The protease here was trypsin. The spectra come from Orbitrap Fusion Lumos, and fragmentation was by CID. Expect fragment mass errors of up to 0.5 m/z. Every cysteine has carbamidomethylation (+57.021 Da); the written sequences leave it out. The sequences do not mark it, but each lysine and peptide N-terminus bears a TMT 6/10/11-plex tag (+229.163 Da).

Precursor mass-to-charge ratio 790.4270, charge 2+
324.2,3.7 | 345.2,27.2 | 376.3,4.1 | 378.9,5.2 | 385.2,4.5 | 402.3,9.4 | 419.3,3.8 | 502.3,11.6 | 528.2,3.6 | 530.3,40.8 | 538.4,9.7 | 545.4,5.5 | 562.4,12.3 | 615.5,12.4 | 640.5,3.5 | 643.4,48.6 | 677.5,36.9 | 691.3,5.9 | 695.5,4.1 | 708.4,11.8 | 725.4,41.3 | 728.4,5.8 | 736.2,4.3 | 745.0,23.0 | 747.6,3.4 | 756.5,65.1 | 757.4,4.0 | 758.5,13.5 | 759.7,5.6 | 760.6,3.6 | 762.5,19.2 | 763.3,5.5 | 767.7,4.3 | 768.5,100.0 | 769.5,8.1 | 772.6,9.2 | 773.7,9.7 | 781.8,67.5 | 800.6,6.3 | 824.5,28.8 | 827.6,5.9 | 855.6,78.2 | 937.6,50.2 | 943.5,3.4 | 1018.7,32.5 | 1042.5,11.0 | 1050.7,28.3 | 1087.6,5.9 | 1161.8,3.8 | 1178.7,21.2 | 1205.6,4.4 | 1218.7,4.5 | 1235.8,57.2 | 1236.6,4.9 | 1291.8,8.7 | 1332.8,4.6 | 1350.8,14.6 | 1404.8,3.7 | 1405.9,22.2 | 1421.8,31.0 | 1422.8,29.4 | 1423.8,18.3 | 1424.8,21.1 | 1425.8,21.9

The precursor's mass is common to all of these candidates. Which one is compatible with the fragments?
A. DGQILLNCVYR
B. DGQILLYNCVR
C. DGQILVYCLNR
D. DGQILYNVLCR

Choice C, DGQILVYCLNR.

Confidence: confident, 99%
Annotated peaks: 345.2 = b1 | 402.3 = b2 or y3 | 502.3 = a3 | 530.3 = b3 | 545.4 = y4-NH3 | 562.4 = y4 | 615.5 = a4 | 643.4 = b4 | 708.4 = y5-NH3 | 725.4 = y5 | 756.5 = b5 | 757.4 = b5 M+1 | 781.8 = prec-H2O^2 | 824.5 = y6 | 827.6 = a6 | 855.6 = b6 | 937.6 = y7 | 1018.7 = b7 | 1050.7 = y8 | 1178.7 = y9 or b8 | 1218.7 = y10-NH3 | 1235.8 = y10 | 1236.6 = y10 M+1 | 1291.8 = b9 | 1405.9 = b10